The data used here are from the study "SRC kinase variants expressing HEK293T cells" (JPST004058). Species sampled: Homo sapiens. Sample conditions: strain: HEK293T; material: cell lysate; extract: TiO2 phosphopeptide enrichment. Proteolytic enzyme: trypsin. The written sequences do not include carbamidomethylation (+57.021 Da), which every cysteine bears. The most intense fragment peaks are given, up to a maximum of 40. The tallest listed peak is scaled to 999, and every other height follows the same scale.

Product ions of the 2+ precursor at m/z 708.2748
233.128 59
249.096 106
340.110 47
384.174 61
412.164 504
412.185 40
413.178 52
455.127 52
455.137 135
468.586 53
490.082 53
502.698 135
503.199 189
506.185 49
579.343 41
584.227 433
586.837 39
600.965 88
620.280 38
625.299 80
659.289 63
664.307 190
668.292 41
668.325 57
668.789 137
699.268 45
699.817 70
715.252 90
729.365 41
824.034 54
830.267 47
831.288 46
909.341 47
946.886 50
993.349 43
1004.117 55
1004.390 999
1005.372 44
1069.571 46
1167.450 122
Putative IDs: {"(-17.03)-QHYPY(+79.97)GGPYDR": 0.90}
Modified residues: cyclisation to pyroglutamate on the N-terminus and phosphorylation on Y5
Formula: C62H79N16O21P
Calculated monoisotopic mass: 1414.5343 Da
Precursor error: +0.5 ppm
Matched intensity: 64%
Cleavages seen: 3 of 10
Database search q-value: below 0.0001
Protein: AT-rich interactive domain-containing protein 1A (ARID1A, O14497)
Location: 1277-1287
Order not fixed by the main ion series: Q1-H2, P4-Y5, G6-R11
Assignments:
b2 249.096
a3 384.174
b3 412.164
PY(+79.97)GG internal 455.137
y8^2 502.698
y9^2 584.227
precursor-H3PO4^2 659.289
y6 664.307
precursor-H2O^2 699.268
PY(+79.97)GGPY internal 715.252
y8 1004.390
y9 1167.450